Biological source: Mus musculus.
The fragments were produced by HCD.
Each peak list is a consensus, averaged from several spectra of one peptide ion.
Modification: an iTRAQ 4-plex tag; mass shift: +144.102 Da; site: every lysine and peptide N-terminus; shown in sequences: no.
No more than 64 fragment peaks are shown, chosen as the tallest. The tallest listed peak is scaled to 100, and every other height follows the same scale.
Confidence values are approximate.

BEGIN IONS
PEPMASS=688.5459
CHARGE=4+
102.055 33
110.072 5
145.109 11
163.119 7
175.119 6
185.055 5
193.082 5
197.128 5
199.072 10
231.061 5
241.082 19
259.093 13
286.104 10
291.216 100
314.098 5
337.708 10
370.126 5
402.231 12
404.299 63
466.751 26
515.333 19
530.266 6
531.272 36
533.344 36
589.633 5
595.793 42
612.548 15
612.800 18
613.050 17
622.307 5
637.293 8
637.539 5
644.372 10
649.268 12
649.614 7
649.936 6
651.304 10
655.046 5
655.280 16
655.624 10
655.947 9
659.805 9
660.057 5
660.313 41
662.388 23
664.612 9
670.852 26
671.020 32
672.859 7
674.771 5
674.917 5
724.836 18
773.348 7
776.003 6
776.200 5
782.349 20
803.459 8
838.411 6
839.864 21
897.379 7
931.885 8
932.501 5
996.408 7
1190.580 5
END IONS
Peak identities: y1 = 291.22, y2 = 404.30, y3 = 533.34, y4 = 662.39, b4++ = 337.71, b5 = 803.46, b5++ = 402.23, b6 = 932.50, b6++ = 466.75, b7++ = 531.27, b8 = 1190.58, b8++ = 595.79, b9++ = 660.31, b10++ = 724.84, b11++ = 782.35, b12++ = 839.86, b13++ = 897.38, y3-H2O = 515.33, y4-H2O = 644.37, b9-H2O++ = 651.30, b11-H2O++ = 773.35, b14-H3PO4++ = 931.89, b15-H3PO4++ = 996.41, internal DD = 231.06, internal EE-H2O = 241.08, internal EE = 259.09, immonium E = 102.06, cleaved tag = 145.11
Putative peptide: KGAEEEEEEEDDDS[Phospho]EEEIK (0.99)
Calculated mass: 2750.1544 Da
Intensity explained: 66%
Order not shown by the fragments: K1-E4, S14-E15